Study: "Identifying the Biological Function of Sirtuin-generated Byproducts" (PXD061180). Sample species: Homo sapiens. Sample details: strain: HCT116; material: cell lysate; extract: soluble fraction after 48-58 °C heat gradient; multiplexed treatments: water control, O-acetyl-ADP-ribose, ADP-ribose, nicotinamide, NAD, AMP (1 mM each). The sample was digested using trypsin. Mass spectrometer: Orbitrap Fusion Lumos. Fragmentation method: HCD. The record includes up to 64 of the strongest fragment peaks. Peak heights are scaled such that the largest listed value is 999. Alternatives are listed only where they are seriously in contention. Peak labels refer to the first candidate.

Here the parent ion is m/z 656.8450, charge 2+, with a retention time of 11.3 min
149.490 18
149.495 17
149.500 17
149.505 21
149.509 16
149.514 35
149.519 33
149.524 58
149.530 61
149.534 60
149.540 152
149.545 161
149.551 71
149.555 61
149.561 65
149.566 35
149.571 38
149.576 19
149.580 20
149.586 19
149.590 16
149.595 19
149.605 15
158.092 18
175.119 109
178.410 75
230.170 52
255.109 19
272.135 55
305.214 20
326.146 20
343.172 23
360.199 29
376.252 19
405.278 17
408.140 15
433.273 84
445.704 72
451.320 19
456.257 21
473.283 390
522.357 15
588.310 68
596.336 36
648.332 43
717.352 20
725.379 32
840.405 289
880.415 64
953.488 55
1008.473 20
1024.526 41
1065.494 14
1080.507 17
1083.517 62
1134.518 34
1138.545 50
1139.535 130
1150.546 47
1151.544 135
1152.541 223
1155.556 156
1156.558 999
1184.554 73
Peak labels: 175.119 y1; 360.199 y3; 473.283 y4; 588.310 y5; 717.352 y6; 880.415 y7; 433.273 b1; 596.336 b2; 725.379 b3; 840.405 b4; 953.488 b5; 1024.526 b6; 158.092 y1-NH3; 272.135 y2-NH3; 343.172 y3-NH3; 456.257 y4-NH3; 405.278 a1; 648.332 prec-NH3 2+; 408.140 internal YED; 305.214 whole tag
Match: (+304.21)-QYEDIANR
Confidence: very high
Monoisotopic mass: 1311.6744 Da | Error: +0.8 ppm | Backbone bonds with an ion: 7 of 7 | Observed mass: 1311.675 Da